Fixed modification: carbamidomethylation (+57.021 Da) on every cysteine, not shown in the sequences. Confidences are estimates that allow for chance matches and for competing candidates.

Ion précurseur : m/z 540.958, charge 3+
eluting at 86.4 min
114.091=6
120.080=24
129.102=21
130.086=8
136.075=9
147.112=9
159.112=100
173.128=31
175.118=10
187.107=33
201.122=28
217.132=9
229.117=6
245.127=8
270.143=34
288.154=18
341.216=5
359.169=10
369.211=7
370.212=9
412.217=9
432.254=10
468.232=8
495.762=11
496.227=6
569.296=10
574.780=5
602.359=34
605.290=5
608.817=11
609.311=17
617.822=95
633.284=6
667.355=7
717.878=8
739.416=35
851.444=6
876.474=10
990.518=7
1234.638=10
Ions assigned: 175.118 [y_1 +R], 432.254 [y_4 +SIG], 602.359 [y_6 +GI], 739.416 [y_7 +H], 370.212 [y_7++], 876.474 [y_8 +H], 990.518 [y_9 +N], 495.762 [y_9++], 569.296 [y_10++ +F], 1234.638 [y_11 +P], 617.822 [y_11++], 667.355 [y_12++ +V], 717.878 [y_13++ +T], 187.107 [b_2 +SV], 288.154 [b_3 +T], 608.817 [y_11-H2O++], 609.311 [y_11-NH3++], 270.143 [b_3-H2O], 369.211 [b_4-H2O], 159.112 [a_2], 173.128 [int(VT-CO)], 201.122 [int(VT)], 217.132 [int(PF-CO)], 245.127 [int(PF)], 359.169 [int(PFN)], 496.227 [int(PFNH)], 633.284 [int(PFNHH)], 120.080 [imm(F)]
Sequence: SVTVPFNHHGISIGR
Est. probability: 99%
Mods: none | Backbone bonds with an ion: 10 of 14 | Observed mass: 1619.852 Da

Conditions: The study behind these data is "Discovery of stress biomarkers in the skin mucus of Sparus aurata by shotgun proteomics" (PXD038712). The biological source of the sample is Sparus aurata. Experimental condition: material: skin mucus; treatment: repeated net-handling. Digestion: trypsin. The experiment used Q Exactive as its mass spectrometer.